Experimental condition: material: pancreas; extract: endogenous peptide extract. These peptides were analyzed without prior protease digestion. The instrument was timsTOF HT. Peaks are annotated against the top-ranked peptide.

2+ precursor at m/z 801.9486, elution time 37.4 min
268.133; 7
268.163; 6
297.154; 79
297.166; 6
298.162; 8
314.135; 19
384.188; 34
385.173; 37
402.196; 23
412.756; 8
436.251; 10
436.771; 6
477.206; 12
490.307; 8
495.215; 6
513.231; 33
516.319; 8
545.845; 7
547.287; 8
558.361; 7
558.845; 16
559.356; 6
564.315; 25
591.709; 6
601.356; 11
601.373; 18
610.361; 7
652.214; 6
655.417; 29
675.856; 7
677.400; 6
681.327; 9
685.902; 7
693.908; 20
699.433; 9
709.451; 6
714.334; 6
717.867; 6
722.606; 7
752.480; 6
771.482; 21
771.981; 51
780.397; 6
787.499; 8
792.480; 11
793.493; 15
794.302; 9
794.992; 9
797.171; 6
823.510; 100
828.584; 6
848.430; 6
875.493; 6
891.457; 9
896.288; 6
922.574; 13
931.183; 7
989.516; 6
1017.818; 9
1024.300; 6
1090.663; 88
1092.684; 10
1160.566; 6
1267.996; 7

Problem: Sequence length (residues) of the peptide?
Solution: 16 residues long.

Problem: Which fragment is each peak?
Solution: y5 (558.361), y6 +P (655.417), y8 +PA (823.510), y9 +V (922.574), y11 +PA (1090.663), y11^2 (545.845), y14^2 +PAQ (693.908), b3 +[Acetyl]-SSP (314.135), b4 +A (385.173), b5 +Q (513.231), b7 +PA (681.327), b8 +V (780.397), y12-NH3^2 (601.356), b5-H2O (495.215), int. PAQ (297.154), int. SPAQ (384.188), int. PAQPAV (564.315)

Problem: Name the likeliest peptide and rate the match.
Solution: [Acetyl]-SSPAQPAVPAPLANLK, 99%

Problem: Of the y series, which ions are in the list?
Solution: y5, y6, y8, y9, y11 and y14.

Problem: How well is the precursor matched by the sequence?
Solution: A theoretical m/z of 801.9461 puts the error at +3.1 ppm.